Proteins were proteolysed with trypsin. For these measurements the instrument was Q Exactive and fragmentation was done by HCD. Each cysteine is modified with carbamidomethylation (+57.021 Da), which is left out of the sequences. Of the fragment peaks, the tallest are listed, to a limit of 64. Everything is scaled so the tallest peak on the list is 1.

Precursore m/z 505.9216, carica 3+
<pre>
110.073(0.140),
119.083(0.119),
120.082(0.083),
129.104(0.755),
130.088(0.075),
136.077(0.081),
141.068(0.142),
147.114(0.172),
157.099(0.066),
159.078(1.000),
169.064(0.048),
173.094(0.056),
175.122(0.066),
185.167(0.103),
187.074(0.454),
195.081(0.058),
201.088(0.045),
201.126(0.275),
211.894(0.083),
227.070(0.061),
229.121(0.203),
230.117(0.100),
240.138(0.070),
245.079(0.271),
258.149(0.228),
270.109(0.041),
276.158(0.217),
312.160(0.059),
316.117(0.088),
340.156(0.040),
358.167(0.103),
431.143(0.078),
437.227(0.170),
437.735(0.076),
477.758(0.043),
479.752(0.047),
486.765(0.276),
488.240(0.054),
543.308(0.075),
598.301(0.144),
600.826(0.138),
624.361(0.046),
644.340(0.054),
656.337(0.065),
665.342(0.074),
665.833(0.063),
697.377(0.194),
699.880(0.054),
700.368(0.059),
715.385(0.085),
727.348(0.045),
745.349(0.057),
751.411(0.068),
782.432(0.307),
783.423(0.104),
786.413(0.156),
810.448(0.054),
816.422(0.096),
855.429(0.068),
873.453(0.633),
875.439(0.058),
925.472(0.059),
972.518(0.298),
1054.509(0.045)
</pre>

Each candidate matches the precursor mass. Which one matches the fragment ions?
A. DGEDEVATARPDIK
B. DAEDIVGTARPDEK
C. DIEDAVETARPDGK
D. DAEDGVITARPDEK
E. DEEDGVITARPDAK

B.

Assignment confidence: 99%
Interpreted peaks: 159.078 = a(2)+, 129.104 = y(1)-H2O+, 873.453 = y(8)+, 187.074 = b(2)+, 972.518 = y(9)+, 486.765 = y(9)++, 201.126 = internal DI-CO, 245.079 = internal ED, 258.149 = y(2)-H2O+, 276.158 = y(2)+, 229.121 = internal DI, 697.377 = y(6)-H2O+, 147.114 = y(1)+, 437.227 = y(8)++, 600.826 = y(11)++, 358.167 = internal EDI, 230.117 = internal GTA, 816.422 = y(7)+, 316.117 = b(3)+, 715.385 = y(6)+, 431.143 = b(4)+, 130.088 = y(1)-NH3+, 543.308 = y(10)++, 665.342 = y(12)++, 855.429 = y(8)-H2O+, 157.099 = internal VG, 656.337 = y(12)-H2O++, 227.070 = internal ED-H2O, 173.094 = internal TA, 644.340 = y(5)+, 488.240 = y(4)+, 169.064 = b(2)-H2O+, 201.088 = internal AE, 477.758 = y(9)-H2O++, 340.156 = internal EDI-H2O